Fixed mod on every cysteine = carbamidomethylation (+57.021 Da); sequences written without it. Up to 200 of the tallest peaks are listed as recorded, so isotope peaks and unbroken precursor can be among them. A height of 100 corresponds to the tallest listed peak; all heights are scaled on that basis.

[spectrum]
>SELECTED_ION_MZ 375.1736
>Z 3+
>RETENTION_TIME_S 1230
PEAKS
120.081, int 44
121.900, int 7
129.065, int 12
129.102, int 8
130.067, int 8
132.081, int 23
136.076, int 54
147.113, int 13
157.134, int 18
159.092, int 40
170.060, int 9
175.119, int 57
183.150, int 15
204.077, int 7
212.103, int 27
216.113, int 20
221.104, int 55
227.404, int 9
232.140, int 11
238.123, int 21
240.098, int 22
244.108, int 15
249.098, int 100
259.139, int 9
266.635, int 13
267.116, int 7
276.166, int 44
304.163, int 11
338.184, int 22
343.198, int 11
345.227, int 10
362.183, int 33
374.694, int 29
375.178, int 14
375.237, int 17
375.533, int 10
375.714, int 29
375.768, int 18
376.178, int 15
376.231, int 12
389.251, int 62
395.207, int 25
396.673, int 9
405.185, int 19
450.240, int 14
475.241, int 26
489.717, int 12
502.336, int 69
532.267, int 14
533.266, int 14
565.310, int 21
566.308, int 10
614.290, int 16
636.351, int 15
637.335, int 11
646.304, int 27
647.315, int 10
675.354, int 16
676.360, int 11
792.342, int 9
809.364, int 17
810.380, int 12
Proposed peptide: AGWYNHYGR
Chance of being right: 99%
PTMs: none | Precursor mass error: -0.5 ppm | Matched intensity: 24% | Backbone bonds with an ion: 7 of 8 | Protein: Membrane-bound lytic murein transglycosylase A (mltA, P0A936) | Order not shown by the fragments: A1-G2
Peaks accounted for: 129.065 b2; 136.076 Imm-Y; 159.092 Imm-W; 175.119 y1; 232.140 y2; 266.635 y4++; 395.207 y3; 396.673 y6-NH3++; 405.185 y6++; 489.717 y7-NH3++; 532.267 y4; 646.304 y5; 792.342 y6-NH3; 809.364 y6

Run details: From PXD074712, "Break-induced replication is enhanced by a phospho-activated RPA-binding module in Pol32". Organisms in this study: Escherichia coli and Saccharomyces cerevisiae. The sample: material: recombinant Trx-Pol32 RBM (aa 248-264) fusion protein expressed in E. coli; treatment: in vitro kinase reaction with TAP-tagged Cdc7. The peptides result from digestion with trypsin. Precursors were fragmented using HCD; instrument: Orbitrap Exploris 480.